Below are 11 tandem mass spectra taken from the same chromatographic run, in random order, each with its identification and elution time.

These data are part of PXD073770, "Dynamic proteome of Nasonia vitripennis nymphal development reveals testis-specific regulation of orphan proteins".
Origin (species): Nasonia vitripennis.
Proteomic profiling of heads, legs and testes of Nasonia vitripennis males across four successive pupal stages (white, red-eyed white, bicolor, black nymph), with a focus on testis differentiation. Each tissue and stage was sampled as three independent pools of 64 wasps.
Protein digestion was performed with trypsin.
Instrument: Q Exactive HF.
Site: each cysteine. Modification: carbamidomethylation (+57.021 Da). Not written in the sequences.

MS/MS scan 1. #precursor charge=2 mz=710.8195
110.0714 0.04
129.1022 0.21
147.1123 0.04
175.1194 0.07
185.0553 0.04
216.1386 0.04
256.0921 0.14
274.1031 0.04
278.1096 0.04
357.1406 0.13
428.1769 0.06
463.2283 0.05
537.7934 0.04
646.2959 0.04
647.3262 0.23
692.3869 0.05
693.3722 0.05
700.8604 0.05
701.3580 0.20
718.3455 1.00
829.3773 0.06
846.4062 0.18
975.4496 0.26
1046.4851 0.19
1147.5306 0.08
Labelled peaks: 175.1194 y1+, 463.2283 y4+, 718.3455 y7+, 846.4062 y8+, 975.4496 y9+, 1046.4851 y10+, 1147.5306 y11+, 274.1031 b3+, 829.3773 y8-NH3+, 185.0553 b2-H2O+, 256.0921 b3-H2O+, 357.1406 b4-H2O+, 428.1769 b5-H2O+
Sequence: DSATAEQPGTSNSR (confidence 0.99)
RT (min): 11.9

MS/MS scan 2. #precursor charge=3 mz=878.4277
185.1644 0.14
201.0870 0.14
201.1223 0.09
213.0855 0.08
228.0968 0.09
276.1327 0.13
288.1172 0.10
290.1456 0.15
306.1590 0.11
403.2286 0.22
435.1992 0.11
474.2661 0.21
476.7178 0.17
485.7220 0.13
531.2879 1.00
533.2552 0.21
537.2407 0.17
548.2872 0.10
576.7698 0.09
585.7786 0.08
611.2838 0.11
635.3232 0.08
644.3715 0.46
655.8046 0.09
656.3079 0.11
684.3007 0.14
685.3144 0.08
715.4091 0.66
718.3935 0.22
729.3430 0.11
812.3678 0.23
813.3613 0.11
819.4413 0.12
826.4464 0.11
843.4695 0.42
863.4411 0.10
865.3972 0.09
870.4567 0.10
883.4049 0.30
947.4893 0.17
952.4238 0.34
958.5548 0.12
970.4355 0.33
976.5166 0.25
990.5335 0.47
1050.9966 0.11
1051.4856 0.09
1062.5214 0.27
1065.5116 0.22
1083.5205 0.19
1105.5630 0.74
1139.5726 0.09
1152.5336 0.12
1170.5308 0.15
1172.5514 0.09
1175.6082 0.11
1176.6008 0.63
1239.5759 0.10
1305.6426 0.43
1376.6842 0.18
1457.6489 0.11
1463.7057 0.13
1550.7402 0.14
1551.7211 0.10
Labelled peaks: 290.1456 y2+, 403.2286 y3+, 474.2661 y4+, 531.2879 y5+, 644.3715 y6+, 715.4091 y7+, 843.4695 y8+, 990.5335 y9+, 1105.5630 y10+, 1176.6008 y11+, 1305.6426 y12+, 1376.6842 y13+, 1463.7057 y14+, 1550.7402 y15+, 201.0870 b2+, 537.2407 b5+, 812.3678 b7+, 883.4049 b8+, 970.4355 b9+, 485.7220 b9++, 1083.5205 b10+, 585.7786 b11++, 826.4464 y8-NH3+, 865.3972 b8-H2O+, 952.4238 b9-H2O+, 476.7178 b9-H2O++, 1065.5116 b10-H2O+, 533.2552 b10-H2O++, 1152.5336 b11-H2O+, 576.7698 b11-H2O++, 1239.5759 b12-H2O+, 655.8046 b13-H2O++, 813.3613 b16-H2O++, 201.1223 internal SL, 276.1327 internal QF, 288.1172 internal SAE, 656.3079 b13-H2O++ isotope
Sequence: EAHAQFQASLSSAEADFQALGALDR (confidence 0.99)
RT (min): 82.2

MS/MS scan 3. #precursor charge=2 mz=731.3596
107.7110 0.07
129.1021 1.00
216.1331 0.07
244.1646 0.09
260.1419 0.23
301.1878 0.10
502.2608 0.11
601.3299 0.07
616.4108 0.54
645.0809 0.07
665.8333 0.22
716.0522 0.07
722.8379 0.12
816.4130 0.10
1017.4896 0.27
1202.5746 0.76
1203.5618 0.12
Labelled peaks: 244.1646 y2+, 301.1878 y3+, 502.2608 y5+, 601.3299 y6+, 816.4130 y8+, 1017.4896 y10+, 1202.5746 y12+, 665.8333 y13++, 260.1419 b2+, 129.1021 y1-H2O+, 722.8379 precursor-NH3++
Sequence: MKGQSNSQVSNGPK (confidence 0.99)
RT (min): 7.8

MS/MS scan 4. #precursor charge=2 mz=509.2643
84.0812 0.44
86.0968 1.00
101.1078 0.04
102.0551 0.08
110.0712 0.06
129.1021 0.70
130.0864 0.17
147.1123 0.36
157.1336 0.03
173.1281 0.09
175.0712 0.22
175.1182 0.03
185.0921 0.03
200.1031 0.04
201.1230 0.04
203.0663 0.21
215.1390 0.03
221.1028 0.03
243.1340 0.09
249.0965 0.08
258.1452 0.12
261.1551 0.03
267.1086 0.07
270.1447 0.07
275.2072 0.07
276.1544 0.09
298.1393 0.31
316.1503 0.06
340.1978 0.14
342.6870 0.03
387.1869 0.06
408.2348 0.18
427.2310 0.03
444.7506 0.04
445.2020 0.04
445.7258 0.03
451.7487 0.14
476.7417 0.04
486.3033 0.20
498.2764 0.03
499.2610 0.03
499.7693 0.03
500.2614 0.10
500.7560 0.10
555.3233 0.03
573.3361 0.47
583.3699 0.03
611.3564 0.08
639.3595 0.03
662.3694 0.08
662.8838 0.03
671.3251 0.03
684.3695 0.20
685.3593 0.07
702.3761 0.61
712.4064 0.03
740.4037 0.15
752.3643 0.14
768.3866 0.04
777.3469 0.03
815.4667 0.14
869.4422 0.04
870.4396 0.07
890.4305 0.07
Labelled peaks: 147.1123 y1+, 275.2072 y2+, 486.3033 y4+, 573.3361 y5+, 702.3761 y6+, 815.4667 y7+, 408.2348 y7++, 451.7487 y8++, 203.0663 b2+, 316.1503 b3+, 129.1021 y1-H2O+, 130.0864 y1-NH3+, 555.3233 y5-H2O+, 684.3695 y6-H2O+, 685.3593 y6-NH3+, 342.6870 y6-H2O++, 298.1393 b3-H2O+, 175.0712 a2+, 500.2614 precursor-H2O++, 500.7560 precursor-NH3++, 173.1281 internal SI-CO, 185.0921 internal SP, 201.1230 internal SI, 215.1390 internal IE-CO, 243.1340 internal IE, 340.1978 internal PNK, 427.2310 internal SPNK, 84.0812 imm(K-NH3), 86.0968 imm(L/I), 101.1078 imm(K), 102.0551 imm(E)
Sequence: DSIESPNKK (confidence 0.99)
RT (min): 9.1

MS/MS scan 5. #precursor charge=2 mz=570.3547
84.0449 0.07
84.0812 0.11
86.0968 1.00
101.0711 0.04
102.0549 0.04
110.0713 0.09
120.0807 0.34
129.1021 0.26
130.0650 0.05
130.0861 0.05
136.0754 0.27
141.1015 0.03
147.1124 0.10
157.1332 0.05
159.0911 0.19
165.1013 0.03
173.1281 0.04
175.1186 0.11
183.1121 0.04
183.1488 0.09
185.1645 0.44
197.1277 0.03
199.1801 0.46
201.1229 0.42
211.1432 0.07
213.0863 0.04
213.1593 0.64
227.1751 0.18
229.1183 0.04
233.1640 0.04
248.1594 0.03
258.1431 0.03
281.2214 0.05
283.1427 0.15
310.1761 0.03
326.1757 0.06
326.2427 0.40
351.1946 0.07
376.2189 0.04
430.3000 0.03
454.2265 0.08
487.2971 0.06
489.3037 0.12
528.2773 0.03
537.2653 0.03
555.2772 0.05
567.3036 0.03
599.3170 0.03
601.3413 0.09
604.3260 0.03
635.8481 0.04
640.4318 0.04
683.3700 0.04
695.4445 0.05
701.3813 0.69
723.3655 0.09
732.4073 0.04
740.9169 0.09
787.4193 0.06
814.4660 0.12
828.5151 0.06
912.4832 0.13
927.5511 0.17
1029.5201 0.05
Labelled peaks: 147.1124 y1+, 248.1594 y2+, 376.2189 y3+, 489.3037 y4+, 604.3260 y5+, 701.3813 y6+, 351.1946 y6++, 814.4660 y7+, 927.5511 y8+, 213.1593 b2+, 326.2427 b3+, 129.1021 y1-H2O+, 130.0861 y1-NH3+, 683.3700 y6-H2O+, 185.1645 a2+, 183.1488 internal IP-CO, 199.1801 internal LL-CO, 211.1432 internal IP, 213.0863 internal PD, 227.1751 internal LL, 454.2265 internal PDLQ, 555.2772 internal PDLQT, 84.0449 imm(Q-NH3), 84.0812 imm(K-NH3), 86.0968 imm(L/I), 101.0711 imm(Q)
Sequence: VLLIPDLQTK (confidence 0.99)
Probably mixed in: DLPLKLNQWNNVVR, 3+, precursor 570.33. Ions: 175.1186 y1+, 229.1183 b2+, 487.2971 y4+, 601.3413 y5+, 787.4193 y6+, 1029.5201 y8+
RT (min): 73.9

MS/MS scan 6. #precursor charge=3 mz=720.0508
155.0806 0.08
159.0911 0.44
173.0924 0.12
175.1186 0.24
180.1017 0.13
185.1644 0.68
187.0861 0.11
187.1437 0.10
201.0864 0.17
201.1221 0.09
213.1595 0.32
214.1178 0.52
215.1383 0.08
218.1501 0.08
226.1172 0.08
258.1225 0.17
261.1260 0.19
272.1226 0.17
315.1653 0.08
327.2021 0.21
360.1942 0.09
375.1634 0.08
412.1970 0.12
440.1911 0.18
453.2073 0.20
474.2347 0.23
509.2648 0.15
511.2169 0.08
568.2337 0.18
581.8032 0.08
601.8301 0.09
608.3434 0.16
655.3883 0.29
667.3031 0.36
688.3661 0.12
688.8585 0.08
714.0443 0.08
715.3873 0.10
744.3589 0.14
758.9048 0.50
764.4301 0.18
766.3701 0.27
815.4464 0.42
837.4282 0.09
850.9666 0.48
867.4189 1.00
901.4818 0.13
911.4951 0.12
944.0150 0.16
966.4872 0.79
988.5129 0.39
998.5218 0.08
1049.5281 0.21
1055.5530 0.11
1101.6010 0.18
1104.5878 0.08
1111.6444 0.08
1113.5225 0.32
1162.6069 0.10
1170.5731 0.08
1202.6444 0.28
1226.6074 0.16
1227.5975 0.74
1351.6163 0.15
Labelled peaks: 175.1186 y1+, 901.4818 y8+, 988.5129 y9+, 1101.6010 y10+, 1202.6444 y11+, 601.8301 y11++, 715.3873 y13++, 758.9048 y14++, 815.4464 y15++, 850.9666 y16++, 201.0864 b2+, 272.1226 b3+, 440.1911 b4-H2O+, 173.0924 a2+, 714.0443 precursor-H2O+++, 315.1653 internal ISN, 159.0911 imm(W)
Sequence: EAAWAISNLTISGNKEQVAR (confidence 0.90)
Probably mixed in: VNLM[Oxidation]VTVVDYDR, 2+, precursor 720.36. Ions: 214.1178 b2+, 327.2021 b3+, 453.2073 y3+, 474.2347 b4+, 568.2337 y4+, 667.3031 y5+, 766.3701 y6+, 867.4189 y7+, 966.4872 y8+, 1113.5225 y9+, 1226.6074 y10+
RT (min): 62.4

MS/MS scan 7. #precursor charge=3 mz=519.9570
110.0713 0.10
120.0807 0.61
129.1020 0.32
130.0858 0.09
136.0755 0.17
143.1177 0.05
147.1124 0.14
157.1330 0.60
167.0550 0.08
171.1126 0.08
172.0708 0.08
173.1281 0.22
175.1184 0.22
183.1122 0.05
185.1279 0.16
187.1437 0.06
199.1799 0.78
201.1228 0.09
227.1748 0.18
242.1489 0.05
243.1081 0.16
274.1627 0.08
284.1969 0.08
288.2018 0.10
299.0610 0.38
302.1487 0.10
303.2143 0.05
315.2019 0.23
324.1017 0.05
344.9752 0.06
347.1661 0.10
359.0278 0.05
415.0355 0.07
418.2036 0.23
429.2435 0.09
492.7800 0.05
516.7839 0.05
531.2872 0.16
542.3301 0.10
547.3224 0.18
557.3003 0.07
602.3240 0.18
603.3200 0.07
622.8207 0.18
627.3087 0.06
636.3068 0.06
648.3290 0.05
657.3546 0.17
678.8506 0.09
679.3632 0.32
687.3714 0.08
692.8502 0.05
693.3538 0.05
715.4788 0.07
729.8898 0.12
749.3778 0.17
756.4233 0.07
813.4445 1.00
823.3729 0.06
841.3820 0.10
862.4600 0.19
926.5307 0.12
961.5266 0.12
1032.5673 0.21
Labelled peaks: 175.1184 y1+, 303.2143 y2+, 648.3290 y5+, 749.3778 y6+, 862.4600 y7+, 961.5266 y8+, 1032.5673 y9+, 516.7839 y9++, 687.3714 y13++, 185.1279 b2+, 242.1489 b3+, 678.8506 y13-NH3++, 157.1330 a2+, 243.1081 internal GNA, 284.1969 internal AVL
Sequence: AIGNAVAVLTDTEKR (confidence 0.99)
RT (min): 51.9

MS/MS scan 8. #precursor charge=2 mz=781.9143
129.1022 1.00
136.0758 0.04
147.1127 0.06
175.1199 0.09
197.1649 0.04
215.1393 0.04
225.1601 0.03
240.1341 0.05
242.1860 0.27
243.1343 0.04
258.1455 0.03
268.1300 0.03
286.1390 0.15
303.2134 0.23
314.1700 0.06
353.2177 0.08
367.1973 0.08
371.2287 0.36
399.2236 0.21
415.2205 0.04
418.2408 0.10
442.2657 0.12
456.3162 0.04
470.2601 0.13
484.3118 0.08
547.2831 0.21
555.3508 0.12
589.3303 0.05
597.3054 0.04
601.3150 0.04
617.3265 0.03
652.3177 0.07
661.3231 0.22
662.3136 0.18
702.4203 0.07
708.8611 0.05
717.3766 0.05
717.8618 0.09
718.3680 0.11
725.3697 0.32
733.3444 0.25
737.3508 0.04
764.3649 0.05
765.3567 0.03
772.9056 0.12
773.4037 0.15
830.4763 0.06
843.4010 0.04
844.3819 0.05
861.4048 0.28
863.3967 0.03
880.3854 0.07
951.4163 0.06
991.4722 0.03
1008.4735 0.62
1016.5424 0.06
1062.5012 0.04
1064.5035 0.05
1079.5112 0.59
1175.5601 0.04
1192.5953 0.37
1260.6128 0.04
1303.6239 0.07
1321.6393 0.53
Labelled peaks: 147.1127 y1+, 303.2134 y2+, 418.2408 y3+, 547.2831 y4+, 662.3136 y5+, 733.3444 y6+, 861.4048 y7+, 1008.4735 y8+, 1079.5112 y9+, 1192.5953 y10+, 1321.6393 y11+, 661.3231 y11++, 725.3697 y12++, 242.1860 b2+, 371.2287 b3+, 484.3118 b4+, 555.3508 b5+, 702.4203 b6+, 830.4763 b7+, 1016.5424 b9+, 1260.6128 b11+, 708.8611 b12++, 129.1022 y1-H2O+, 843.4010 y7-H2O+, 844.3819 y7-NH3+, 1175.5601 y10-NH3+, 1303.6239 y11-H2O+, 652.3177 y11-H2O++, 225.1601 b2-NH3+, 353.2177 b3-H2O+, 456.3162 a4+, 772.9056 precursor-H2O++, 773.4037 precursor-NH3++, 215.1393 internal EL-CO, 240.1341 internal KE-H2O, 243.1343 internal EL, 258.1455 internal KE, 314.1700 internal ELA, 442.2657 internal KELA
Sequence: IKELAFQADEDRK (confidence 0.99)
RT (min): 28.6

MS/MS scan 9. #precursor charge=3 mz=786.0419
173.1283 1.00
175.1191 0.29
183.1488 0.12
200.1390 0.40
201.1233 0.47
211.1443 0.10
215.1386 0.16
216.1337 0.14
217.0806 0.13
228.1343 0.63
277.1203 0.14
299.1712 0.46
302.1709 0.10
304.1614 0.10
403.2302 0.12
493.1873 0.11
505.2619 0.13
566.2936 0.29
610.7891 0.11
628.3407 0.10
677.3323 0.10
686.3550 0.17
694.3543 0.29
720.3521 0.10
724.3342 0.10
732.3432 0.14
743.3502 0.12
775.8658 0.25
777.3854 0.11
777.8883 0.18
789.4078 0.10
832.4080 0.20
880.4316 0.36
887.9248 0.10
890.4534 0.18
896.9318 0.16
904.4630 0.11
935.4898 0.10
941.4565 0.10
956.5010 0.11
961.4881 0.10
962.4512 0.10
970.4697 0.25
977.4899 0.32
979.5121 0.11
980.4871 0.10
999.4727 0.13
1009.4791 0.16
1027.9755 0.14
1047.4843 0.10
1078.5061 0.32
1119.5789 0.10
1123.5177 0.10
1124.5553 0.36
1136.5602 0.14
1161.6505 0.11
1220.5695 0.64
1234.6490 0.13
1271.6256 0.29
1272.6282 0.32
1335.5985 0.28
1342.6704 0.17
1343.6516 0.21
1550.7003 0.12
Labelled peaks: 175.1191 y1+, 304.1614 y2+, 403.2302 y3+, 566.2936 y4+, 694.3543 y5+, 880.4316 y6+, 1009.4791 y7+, 1123.5177 y8+, 1220.5695 y9+, 610.7891 y9++, 1335.5985 y10+, 732.3432 y11++, 775.8658 y12++, 832.4080 y13++, 896.9318 y14++, 970.4697 y15++, 1027.9755 y16++, 1078.5061 y17++, 201.1233 b2+, 302.1709 b3+, 677.3323 y5-NH3+, 887.9248 y14-H2O++, 173.1283 a2+, 215.1386 internal LT, 216.1337 internal SK, 217.0806 internal TD, 277.1203 internal FE
Sequence: SLTDFEISKDPNEWQYVER (confidence 0.99)
RT (min): 73.8

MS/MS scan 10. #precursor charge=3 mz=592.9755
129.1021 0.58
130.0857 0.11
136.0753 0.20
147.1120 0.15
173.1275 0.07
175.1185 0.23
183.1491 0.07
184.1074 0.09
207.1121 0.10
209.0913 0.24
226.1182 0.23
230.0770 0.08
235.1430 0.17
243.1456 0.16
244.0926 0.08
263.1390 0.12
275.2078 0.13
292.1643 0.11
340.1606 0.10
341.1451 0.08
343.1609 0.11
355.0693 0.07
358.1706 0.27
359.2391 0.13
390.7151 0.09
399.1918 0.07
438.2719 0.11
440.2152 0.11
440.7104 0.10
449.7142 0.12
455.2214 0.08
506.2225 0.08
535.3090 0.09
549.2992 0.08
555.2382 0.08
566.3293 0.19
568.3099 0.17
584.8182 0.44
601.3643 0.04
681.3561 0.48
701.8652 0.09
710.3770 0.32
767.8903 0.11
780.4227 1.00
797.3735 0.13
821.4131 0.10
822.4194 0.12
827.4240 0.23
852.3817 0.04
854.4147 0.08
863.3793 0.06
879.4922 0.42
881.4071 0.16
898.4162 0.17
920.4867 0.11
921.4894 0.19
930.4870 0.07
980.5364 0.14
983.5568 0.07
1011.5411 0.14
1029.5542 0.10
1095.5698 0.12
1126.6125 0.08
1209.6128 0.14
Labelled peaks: 147.1120 y1+, 275.2078 y2+, 438.2719 y3+, 566.3293 y4+, 681.3561 y5+, 780.4227 y6+, 390.7151 y6++, 879.4922 y7+, 980.5364 y8+, 1095.5698 y9+, 1209.6128 y10+, 710.3770 y12++, 767.8903 y13++, 243.1456 b2+, 358.1706 b3+, 455.2214 b4+, 568.3099 b5+, 797.3735 b7+, 399.1918 b7++, 898.4162 b8+, 449.7142 b8++, 129.1021 y1-H2O+, 130.0857 y1-NH3+, 549.2992 y4-NH3+, 701.8652 y12-NH3++, 226.1182 b2-NH3+, 340.1606 b3-H2O+, 341.1451 b3-NH3+, 881.4071 b8-NH3+, 440.7104 b8-H2O++, 230.0770 internal ND, 244.0926 internal DQ, 292.1643 internal YK, 343.1609 internal LND, 440.2152 internal DPLN, 506.2225 internal VDQY, 136.0753 imm(Y)
Sequence: NKDPLNDTVVDQYKK (confidence 0.99)
Probably mixed in: RVAEELEIAR, 2+, precursor 593.33. Ions: 175.1185 y1+, 359.2391 y3+, 601.3643 y5+, 827.4240 b7+, 930.4870 y8+, 1011.5411 b9+, 1029.5542 y9+
RT (min): 32.6

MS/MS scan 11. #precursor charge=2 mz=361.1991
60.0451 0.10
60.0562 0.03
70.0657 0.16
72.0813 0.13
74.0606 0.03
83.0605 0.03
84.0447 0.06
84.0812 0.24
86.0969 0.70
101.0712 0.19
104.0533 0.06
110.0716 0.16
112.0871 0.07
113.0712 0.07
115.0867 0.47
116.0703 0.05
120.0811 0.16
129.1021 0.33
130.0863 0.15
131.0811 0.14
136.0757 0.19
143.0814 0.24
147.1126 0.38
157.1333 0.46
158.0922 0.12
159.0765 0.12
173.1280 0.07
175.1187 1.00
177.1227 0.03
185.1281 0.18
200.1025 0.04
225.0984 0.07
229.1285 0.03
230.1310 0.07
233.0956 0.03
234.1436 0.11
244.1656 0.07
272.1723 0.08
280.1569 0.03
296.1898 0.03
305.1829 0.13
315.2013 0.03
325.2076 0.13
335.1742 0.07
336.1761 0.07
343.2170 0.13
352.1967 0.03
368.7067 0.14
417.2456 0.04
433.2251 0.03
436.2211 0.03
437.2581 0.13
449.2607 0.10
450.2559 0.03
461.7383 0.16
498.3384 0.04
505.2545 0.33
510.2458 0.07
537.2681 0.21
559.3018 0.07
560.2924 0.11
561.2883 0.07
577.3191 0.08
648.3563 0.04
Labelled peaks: 147.1126 y1+, 234.1436 y2+, 305.1829 y3+, 436.2211 y4+, 537.2681 y5+, 185.1281 b2+, 129.1021 y1-H2O+, 130.0863 y1-NH3+, 157.1333 a2+, 352.1967 precursor-H2O++, 60.0451 imm(S), 74.0606 imm(T), 84.0812 imm(K-NH3), 86.0969 imm(L/I), 104.0533 imm(M)
Sequence: ALTMASK (confidence 0.99)
RT (min): 18.3